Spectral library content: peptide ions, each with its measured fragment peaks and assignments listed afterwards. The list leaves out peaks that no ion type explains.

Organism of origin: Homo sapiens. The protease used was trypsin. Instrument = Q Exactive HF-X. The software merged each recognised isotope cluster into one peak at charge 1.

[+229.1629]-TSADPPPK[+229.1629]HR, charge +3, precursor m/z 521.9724
175.119 (18) y1+
195.113 (4) internal PP
230.171 (26) whole tag
331.218 (8) b1+
423.765 (12) y5-NH3++
472.288 (8) y6-NH3++
489.288 (10) b3+
604.316 (100) b4+
766.492 (8) y4+
863.542 (52) y5+
960.596 (95) y6+
Estimated confidence: 99%

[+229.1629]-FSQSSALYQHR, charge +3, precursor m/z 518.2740
101.071 (6) Imm-Q
110.071 (33) Imm-H
112.087 (7) Imm-R-NH3
120.081 (13) Imm-F
136.076 (19) Imm-Y
158.093 (8) y1-NH3+
175.119 (32) y1+
230.171 (100) whole tag
295.152 (5) y2-NH3+
312.179 (5) y2+
377.240 (11) b1+
440.238 (6) y3+
464.272 (11) b2+
592.330 (8) b3+
603.303 (19) y4+
Estimated confidence: 99%

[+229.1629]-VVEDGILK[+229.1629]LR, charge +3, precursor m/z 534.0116
158.093 (8) y1-NH3+
175.120 (57) y1+
230.171 (100) whole tag
271.177 (7) y2-NH3+
301.245 (23) a1+
329.240 (40) b1+
428.308 (22) b2+
464.830 (46) y6++
557.351 (20) b3+
628.437 (13) y3-NH3+
672.379 (50) b4+
729.401 (45) b5+
758.549 (6) y4+
842.485 (7) b6+
1271.792 (7) y9+
Estimated confidence: 99%

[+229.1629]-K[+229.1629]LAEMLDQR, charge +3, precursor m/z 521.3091
112.087 (4) Imm-R-NH3
158.093 (5) y1-NH3+
175.119 (21) y1+
230.171 (28) whole tag
285.168 (7) y2-H2O+
286.152 (14) y2-NH3+
303.178 (100) y2+
559.435 (12) a1+
587.430 (12) b1+
662.330 (4) y5+
672.518 (9) a2+
700.513 (8) b2+
743.556 (6) a3+
771.551 (14) b3+
872.599 (15) a4+
900.594 (48) b4+
975.495 (4) y8+
1003.640 (7) a5+
1031.635 (24) b5+
1116.727 (3) a6+
1144.719 (6) b6+
1259.747 (38) b7+
1561.920 (14) precursor+
Estimated confidence: 99%